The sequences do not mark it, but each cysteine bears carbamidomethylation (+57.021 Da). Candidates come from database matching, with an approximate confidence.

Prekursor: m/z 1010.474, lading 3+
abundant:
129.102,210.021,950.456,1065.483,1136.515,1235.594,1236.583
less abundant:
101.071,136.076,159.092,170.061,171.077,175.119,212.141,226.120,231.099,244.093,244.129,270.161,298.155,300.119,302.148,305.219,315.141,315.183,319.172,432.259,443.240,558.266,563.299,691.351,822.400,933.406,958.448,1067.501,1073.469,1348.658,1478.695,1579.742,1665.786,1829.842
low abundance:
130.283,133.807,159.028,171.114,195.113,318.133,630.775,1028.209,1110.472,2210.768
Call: KWQDQSGQDKYSTEIVADQMQMLGSR, probability 99%
Elemental formula: C127H201N37O45S2
Calculated monoisotopic mass: 3028.4019 Da
Explained intensity: 67%
Bond coverage: 17 of 25
Neutral mass: 3028.400 Da
Order not fixed by the main ion series: K1-W2, Q5-Q8, K10-Y11, S12-E14, G24-S25
Peaks accounted for: 175.119 = y1, 319.172 = y3, 432.259 = y4, 563.299 = y5, 691.351 = y6, 822.400 = y7, 950.456 = y8, 1065.483 = y9, 1136.515 = y10, 1235.594 = y11, 1348.658 = y12, 1665.786 = y15, 1236.583 = y22^2, 315.183 = b2, 443.240 = b3, 558.266 = b4, 958.448 = b8, 1073.469 = b9, 302.148 = y3-NH3, 298.155 = b2-NH3, 171.114 = internal VA, 231.099 = internal TE, 244.093 = internal QD, 244.129 = internal DK, 101.071 = imm. Q, 136.076 = imm. Y, 159.092 = imm. W

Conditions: The sample was sourced from Cupriavidus necator H16. The peptides result from digestion with trypsin. The spectra were recorded on Q Exactive HF. These are deconvoluted peaks, so an ion of higher charge, the precursor included, can appear at its 1+ m/z.